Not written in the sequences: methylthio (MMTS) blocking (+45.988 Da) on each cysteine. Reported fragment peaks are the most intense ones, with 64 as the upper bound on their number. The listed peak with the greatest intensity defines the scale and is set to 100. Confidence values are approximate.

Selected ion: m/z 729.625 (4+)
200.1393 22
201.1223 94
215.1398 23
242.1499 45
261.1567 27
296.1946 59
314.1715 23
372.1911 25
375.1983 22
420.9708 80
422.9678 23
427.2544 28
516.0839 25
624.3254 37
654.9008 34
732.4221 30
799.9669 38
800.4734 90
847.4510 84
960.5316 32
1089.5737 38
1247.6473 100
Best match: LSILEALKDYEETYGTELDQETVKK
Match probability: 90%
Runners-up: none close
Mods: none
Molecular formula: C129H207N29O47
Calculated mass: 2914.4699 Da
Intensity explained: 54%
Cleavages seen: 6 of 24
Observed mass: 2914.471 Da
Residues the ladder does not order: L1-S2, I3-Y14, G15-T16, Q20-K25
Ions assigned:
732.4221: y6+
847.4510: y7+
960.5316: y8+
1089.5737: y9+
1247.6473: y11+
624.3254: y11++
201.1223: b2+
296.1946: b3-H2O+
314.1715: int. LEA
427.2544: int. ILEA

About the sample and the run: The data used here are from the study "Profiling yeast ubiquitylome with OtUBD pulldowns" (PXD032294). The analysed material came from Saccharomyces cerevisiae. Recorded for this sample: material: whole cell lysate, affinity pulldown eluate; medium: YPD; time: mid-exponential phase. Cleavage enzyme: trypsin. Tandem mass spectra were obtained on Q Exactive.